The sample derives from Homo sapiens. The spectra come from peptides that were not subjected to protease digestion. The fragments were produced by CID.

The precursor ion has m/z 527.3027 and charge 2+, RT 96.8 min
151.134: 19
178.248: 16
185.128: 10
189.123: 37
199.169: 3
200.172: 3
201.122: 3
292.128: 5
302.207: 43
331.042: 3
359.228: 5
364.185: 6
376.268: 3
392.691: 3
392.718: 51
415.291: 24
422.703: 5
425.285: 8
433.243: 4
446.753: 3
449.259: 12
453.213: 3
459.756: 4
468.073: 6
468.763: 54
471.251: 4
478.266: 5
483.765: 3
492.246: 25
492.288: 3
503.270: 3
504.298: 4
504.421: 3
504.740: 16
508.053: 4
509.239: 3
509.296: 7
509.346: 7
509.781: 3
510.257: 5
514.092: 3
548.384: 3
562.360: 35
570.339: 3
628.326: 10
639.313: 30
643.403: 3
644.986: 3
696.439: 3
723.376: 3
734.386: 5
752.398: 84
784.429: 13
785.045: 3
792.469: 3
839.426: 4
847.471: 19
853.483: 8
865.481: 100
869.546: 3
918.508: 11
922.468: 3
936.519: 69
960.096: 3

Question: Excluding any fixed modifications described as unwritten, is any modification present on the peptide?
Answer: No, nothing to report.

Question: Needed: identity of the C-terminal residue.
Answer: V (valine).

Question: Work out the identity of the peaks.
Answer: 189.123 y2 +AV | 302.207 y3 +I | 415.291 y4 +L | 562.360 y5 +F | 853.483 y7 +YQ | 201.122 b2 +SI | 364.185 b3 +Y | 492.246 b4 +Q | 639.313 b5 +F | 752.398 b6 +L | 865.481 b7 +I | 936.519 b8 +A | 734.386 b6-H2O | 847.471 b7-H2O | 918.508 b8-H2O | 185.128 internal-IA | 292.128 internal-YQ

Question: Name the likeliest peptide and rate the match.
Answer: SIYQFLIAV
Confidence in the match: very high